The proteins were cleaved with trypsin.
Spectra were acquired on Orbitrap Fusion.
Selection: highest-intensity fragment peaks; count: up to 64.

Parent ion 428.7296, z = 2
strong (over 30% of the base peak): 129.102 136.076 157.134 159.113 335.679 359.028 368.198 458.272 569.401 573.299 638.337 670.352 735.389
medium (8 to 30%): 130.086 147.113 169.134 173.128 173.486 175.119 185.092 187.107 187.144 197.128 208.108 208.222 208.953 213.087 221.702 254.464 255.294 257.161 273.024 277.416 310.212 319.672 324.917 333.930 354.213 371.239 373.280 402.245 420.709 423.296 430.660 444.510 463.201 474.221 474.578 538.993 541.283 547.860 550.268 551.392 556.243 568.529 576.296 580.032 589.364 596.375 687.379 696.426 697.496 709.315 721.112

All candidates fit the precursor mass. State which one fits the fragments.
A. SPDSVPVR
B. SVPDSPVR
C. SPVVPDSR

Answer: B, SVPDSPVR. The matched b and y ions number 3 for A, 7 for B and 4 for C.

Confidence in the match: almost certain
Fragment matches: 159.113: a2; 175.119: y1; 187.107: b2; 257.161: y2-NH3; 335.679: y6++; 354.213: y3-NH3; 371.239: y3; 458.272: y4; 573.299: y5; 670.352: y6
Likely co-fragmented peptide: GTKPVLLK, charge 2, m/z 428.29; its peaks: 147.113: y1; 373.280: y3; 569.401: y5; 596.375: b6; 697.496: y6